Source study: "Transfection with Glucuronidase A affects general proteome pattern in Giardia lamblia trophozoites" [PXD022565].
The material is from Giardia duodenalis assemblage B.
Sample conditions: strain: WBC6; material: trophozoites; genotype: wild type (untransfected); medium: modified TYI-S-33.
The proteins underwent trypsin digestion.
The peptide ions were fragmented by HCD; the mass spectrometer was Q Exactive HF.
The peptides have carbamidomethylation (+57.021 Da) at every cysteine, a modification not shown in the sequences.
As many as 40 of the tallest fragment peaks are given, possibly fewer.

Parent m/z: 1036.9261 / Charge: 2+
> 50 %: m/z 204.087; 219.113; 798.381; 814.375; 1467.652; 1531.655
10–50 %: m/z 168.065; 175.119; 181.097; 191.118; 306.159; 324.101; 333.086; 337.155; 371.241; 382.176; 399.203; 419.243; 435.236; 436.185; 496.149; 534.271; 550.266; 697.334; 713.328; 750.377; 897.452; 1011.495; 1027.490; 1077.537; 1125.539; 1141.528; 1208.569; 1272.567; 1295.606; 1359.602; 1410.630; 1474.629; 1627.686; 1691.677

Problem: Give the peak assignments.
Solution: 175.119 y1 +R, 306.159 y2 +M, 419.243 y3 +L, 534.271 y4 +D, 697.334 y5 +Y, 798.381 y6 +T, 897.452 y7 +V, 1011.495 y8 +N, 1125.539 y9 +N, 1272.567 y10 +M[Oxidation], 1359.602 y11 +S, 1474.629 y12 +D, 1531.655 y13 +G, 1691.677 y14 +C, 219.113 b2 +FA, 382.176 b3 +Y, 1208.569 y10-CH4SO, 1295.606 y11-CH4SO, 1410.630 y12-CH4SO, 1467.652 y13-CH4SO, 1627.686 y14-CH4SO, 191.118 a2, 324.101 internal YC, 333.086 internal CGD, 496.149 internal YCGD

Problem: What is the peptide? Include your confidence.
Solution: FAYCGDSM[Oxidation]NNVTYDLMR
ID confidence: 99%

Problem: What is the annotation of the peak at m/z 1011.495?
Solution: At m/z 1011.495 the ion is y8, which denotes the last 8 residues (NVTYDLMR), charge 1+.

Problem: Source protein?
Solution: ornithine carbamoyltransferase (QR46_4600, A0A132NMX2), residues 181 to 197.

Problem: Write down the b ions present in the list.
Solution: b2 and b3.

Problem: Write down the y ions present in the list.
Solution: y1, y2, y3, y4, y5, y6, y7, y8, y9, y10, y11, y12, y13 and y14.